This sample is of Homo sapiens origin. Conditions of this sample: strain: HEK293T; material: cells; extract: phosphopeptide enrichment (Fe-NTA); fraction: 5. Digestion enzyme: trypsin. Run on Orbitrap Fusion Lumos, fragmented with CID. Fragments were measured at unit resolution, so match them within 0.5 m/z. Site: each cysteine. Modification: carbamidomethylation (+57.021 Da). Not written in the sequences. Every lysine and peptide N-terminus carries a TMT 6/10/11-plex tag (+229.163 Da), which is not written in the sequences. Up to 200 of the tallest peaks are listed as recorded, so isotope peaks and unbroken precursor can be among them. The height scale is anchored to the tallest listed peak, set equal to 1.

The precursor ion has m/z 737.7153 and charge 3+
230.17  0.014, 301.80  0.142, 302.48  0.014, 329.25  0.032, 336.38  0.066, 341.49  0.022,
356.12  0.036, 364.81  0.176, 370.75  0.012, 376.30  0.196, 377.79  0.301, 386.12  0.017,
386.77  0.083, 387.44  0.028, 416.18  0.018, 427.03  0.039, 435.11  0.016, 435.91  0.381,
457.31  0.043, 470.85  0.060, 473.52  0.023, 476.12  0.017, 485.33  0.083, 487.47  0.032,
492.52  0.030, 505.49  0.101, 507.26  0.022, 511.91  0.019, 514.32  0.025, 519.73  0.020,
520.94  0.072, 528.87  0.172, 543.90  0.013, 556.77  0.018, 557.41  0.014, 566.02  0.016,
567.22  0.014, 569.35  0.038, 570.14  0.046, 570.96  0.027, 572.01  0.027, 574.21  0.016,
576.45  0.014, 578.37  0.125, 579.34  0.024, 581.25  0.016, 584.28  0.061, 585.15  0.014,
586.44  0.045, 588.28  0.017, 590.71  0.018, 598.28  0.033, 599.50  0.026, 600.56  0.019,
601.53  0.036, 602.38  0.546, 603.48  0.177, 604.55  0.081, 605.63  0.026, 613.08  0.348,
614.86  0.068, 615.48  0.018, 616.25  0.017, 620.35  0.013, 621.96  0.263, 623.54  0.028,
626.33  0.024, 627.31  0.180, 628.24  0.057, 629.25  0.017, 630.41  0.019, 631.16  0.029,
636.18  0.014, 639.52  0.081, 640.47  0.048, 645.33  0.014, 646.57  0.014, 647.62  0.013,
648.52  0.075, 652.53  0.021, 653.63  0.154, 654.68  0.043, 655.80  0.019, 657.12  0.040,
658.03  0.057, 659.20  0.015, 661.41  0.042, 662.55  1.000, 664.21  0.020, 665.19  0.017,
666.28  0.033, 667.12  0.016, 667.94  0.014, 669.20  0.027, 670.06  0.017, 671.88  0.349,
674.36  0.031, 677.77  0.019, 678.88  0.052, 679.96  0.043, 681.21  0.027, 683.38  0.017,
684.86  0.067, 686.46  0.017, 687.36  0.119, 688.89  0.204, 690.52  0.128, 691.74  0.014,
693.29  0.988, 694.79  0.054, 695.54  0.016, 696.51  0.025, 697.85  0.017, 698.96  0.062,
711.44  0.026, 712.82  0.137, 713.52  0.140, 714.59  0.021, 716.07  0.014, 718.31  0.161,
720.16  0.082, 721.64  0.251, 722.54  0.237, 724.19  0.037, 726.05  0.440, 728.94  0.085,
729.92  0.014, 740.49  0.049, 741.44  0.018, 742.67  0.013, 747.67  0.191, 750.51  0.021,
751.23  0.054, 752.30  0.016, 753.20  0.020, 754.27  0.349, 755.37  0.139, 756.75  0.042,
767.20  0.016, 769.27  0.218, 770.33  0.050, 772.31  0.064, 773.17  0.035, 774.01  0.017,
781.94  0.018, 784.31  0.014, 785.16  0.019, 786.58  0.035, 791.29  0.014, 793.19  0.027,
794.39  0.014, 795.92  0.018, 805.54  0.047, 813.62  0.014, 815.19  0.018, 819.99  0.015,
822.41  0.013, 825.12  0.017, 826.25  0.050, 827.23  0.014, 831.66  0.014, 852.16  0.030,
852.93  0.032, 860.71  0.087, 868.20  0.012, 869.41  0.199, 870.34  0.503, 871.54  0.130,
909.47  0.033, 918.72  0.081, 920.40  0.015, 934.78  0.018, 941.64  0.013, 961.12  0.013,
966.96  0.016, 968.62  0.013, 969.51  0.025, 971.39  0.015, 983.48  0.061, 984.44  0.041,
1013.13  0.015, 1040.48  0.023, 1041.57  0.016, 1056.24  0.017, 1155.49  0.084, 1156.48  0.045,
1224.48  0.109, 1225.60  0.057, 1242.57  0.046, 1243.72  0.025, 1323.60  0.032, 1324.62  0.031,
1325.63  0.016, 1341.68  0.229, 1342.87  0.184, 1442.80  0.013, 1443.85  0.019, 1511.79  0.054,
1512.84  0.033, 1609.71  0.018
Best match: VQGLLENGDSVTS[Phospho]PEK, very high, 99%
Theoretical neutral mass: 2210.1237 Da
Share of listed intensity explained: 48%
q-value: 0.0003
Neutral mass: 2210.124 Da
Order taken from the database: none
Fragment assignments: 376.30 [y1] | 505.49 [y2] | 602.38 [y3] | 301.80 [y3++] | 769.27 [y4] | 870.34 [y5] | 435.91 [y5++] | 969.51 [y6] | 485.33 [y6++] | 528.87 [y7++] | 586.44 [y8++] | 614.86 [y9++] | 671.88 [y10++] | 329.25 [b1] | 457.31 [b2] | 514.32 [b3] | 627.31 [b4] | 740.49 [b5] | 983.48 [b7] | 1040.48 [b8] | 1155.49 [b9] | 578.37 [b9++] | 1242.57 [b10] | 621.96 [b10++] | 1341.68 [b11] | 721.64 [b12++] | 918.72 [b15++] | 584.28 [y3-H2O] | 772.31 [y5-H3PO4] | 386.77 [y5-H3PO4++] | 687.36 [y11-H3PO4++] | 613.08 [b10-H2O++] | 662.55 [b11-H2O++] | 712.82 [b12-H2O++] | 1511.79 [b13-H3PO4] | 869.41 [b6 or b15-H3PO4++] | 585.15 [y3-H2O isotope] | 603.48 [y3 isotope] | 628.24 [b4 isotope] | 741.44 [b5 isotope] | 770.33 [y4 isotope] | 773.17 [y5-H3PO4 isotope] | 984.44 [b7 isotope] | 1041.57 [b8 isotope] | 1156.48 [b9 isotope] | 1243.72 [b10 isotope] | 1342.87 [b11 isotope] | 1512.84 [b13-H3PO4 isotope]